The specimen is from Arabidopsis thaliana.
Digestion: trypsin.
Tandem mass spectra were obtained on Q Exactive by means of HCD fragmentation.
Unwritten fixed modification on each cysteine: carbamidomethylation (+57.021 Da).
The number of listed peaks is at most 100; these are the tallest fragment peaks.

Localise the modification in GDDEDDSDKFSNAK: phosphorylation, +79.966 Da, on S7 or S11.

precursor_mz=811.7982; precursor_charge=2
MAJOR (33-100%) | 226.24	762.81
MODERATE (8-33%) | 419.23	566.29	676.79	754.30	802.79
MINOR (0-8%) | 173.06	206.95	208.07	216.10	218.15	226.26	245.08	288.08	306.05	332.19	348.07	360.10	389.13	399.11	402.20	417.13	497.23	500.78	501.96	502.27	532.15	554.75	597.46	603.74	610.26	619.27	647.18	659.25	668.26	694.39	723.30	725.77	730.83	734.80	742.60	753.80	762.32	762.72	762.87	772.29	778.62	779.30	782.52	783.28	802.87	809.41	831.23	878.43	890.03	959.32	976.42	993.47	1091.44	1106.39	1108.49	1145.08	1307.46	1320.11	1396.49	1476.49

A fit to y4 at 419.23, y5 at 566.29 and y6 at 694.39 is obtained with S7 and not with S11. Site = S7; peptide = GDDEDDS(ph)DKFSNAK.

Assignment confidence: 0.99
Fragment annotation:
- 173.06: b2
- 218.15: y2
- 245.08: internal-DE
- 288.08: b3
- 332.19: y3
- 360.10: internal-DDE
- 389.13: a4
- 399.11: b4-H2O
- 402.20: y4-NH3
- 417.13: b4
- 419.23: y4
- 497.23: y9-H3PO4++
- 532.15: b5
- 554.75: y10-H3PO4++
- 566.29: y5
- 603.74: y10++
- 619.27: y11-H3PO4++
- 647.18: b6
- 659.25: y11-H2O++
- 668.26: y11++
- 676.79: y12-H3PO4++
- 694.39: y6
- 725.77: y12++
- 762.81: p-H3PO4++
- 783.28: y13++
- 802.79: p-H2O++
- 809.41: y7
- 831.23: b8-H3PO4
- 878.43: y8-H3PO4
- 959.32: b9-H3PO4
- 993.47: y9-H3PO4
- 1091.44: y9
- 1106.39: b10-H3PO4
- 1108.49: y10-H3PO4
- 1307.46: b12-H3PO4
- 1476.49: b13